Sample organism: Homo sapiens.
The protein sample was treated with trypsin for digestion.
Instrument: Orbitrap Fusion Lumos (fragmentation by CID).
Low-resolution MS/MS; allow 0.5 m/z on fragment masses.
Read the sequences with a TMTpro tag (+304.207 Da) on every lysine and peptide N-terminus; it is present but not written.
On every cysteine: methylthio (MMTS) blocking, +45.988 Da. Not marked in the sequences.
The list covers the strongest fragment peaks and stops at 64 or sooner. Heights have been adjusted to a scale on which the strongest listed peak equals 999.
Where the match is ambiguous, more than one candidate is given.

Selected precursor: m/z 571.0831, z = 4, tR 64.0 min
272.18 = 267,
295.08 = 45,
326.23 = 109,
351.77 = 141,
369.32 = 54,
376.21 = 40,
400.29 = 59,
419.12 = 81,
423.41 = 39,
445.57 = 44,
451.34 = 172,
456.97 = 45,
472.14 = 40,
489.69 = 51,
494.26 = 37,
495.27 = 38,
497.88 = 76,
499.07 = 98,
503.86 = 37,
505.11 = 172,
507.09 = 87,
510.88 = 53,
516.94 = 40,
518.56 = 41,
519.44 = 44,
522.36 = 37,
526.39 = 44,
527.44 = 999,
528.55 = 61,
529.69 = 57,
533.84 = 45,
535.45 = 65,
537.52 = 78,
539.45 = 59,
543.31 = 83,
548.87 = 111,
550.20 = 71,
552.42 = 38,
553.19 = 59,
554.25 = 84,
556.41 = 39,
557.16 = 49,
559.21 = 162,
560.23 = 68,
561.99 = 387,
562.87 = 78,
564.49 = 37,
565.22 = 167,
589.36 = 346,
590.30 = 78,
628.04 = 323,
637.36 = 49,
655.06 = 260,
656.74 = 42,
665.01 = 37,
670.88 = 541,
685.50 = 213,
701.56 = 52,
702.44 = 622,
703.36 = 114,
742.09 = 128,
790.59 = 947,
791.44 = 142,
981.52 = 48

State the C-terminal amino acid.
That is arginine (R).

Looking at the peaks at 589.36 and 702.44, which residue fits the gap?
Taking the difference yields 113.08, in agreement with leucine or isoleucine (L/I), residue mass 113.08.

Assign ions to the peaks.
272.18 = y(2), 351.77 = b(4)++, 376.21 = b(1), 419.12 = y(11)+++, 527.44 = y(14)+++, 543.31 = y(4), 565.22 = y(15)+++, 589.36 = b(3), 590.30 = b(3) isotope, 628.04 = y(11)++, 670.88 = b(16)+++, 685.50 = y(12)++ or b(4)-NH3, 702.44 = b(4), 703.36 = b(4) isotope, 742.09 = y(13)++, 790.59 = y(14)++

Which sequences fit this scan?
AVNIPLDPLPGHPLRDPR - high, 99%

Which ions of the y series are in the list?
y2, y4, y11, y13, y14 and y15.